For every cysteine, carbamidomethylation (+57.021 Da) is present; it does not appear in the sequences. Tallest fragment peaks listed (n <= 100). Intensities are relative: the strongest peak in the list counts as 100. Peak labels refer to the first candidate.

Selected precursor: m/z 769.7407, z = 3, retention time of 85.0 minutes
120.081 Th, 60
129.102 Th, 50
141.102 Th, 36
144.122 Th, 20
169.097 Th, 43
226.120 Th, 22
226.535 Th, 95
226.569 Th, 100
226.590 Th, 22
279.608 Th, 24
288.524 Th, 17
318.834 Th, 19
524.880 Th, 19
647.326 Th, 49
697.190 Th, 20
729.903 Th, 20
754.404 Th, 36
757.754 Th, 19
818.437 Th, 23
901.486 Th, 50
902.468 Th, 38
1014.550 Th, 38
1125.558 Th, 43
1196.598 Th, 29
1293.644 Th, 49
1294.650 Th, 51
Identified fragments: 120.081 immonium F | 129.102 y1-H2O | 647.326 y13++ | 754.404 b7 | 818.437 y8 | 901.486 b8 | 1014.550 b9 | 1125.558 y11 | 1196.598 y12 | 1293.644 y13 | 1294.650 y13 13C
Hits:
  SKNPDVLFIPAGSYGDAALIMK (prob. 90%)
Formula: C105H167N25O31S
Calculated mass: 2306.1981 Da
Explained intensity: 48%
Backbone bonds with an ion: 6 of 21
Protein: Branched-chain amino acid ABC transporter substrate-binding protein (CBS1_07665, A0ABX5QSY0)
Residues: 210-231
Observed mass: 2306.200 Da

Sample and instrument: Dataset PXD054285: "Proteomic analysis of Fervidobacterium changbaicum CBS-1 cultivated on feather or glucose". The sample was taken from Fervidobacterium changbaicum. Conditions of this sample: strain: CBS-1; genome: CP026721. The peptides come from proteins digested with trypsin. Tandem mass spectra were obtained on Orbitrap Exploris 480.